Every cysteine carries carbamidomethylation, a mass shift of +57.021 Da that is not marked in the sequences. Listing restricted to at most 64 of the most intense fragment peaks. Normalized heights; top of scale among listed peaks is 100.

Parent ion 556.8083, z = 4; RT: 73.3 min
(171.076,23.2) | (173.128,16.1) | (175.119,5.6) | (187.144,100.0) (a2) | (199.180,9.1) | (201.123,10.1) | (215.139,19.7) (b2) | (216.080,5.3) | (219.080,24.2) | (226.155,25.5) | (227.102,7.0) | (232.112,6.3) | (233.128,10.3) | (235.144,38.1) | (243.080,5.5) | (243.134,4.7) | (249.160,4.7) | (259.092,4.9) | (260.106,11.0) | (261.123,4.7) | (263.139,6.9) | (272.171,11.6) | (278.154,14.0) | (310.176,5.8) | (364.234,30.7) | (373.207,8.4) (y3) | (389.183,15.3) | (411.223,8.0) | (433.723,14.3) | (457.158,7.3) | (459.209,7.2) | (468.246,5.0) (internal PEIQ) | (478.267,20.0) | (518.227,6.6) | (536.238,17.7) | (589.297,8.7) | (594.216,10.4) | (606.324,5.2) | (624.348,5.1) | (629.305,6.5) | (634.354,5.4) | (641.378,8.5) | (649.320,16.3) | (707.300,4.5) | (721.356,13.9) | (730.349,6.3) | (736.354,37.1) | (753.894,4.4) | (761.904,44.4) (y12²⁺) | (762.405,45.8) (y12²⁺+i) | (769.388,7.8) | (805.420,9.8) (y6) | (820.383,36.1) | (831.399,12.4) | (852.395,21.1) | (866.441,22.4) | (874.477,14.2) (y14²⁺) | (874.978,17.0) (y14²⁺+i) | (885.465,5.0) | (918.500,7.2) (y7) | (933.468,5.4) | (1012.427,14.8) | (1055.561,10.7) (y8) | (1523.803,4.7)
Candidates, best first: {"TLYVPKPEIQHLFREPEK": "strong"}
Monoisotopic mass: 2223.2052 Da
Error: -0.5 ppm
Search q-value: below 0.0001
Protein's organism: Dicentrarchus labrax
Measured neutral mass: 2223.204 Da
Residues the ladder does not order: T1-L2, Y3-V4, P5-K6, P7-Q10, F13-E15, P16-K18

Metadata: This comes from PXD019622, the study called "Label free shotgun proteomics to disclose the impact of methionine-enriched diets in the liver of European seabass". Sample species: Dicentrarchus labrax. Recorded for this sample: material: liver; time: 85 days of feeding. The sample was digested using trypsin. Mass spectrometer used: Q Exactive.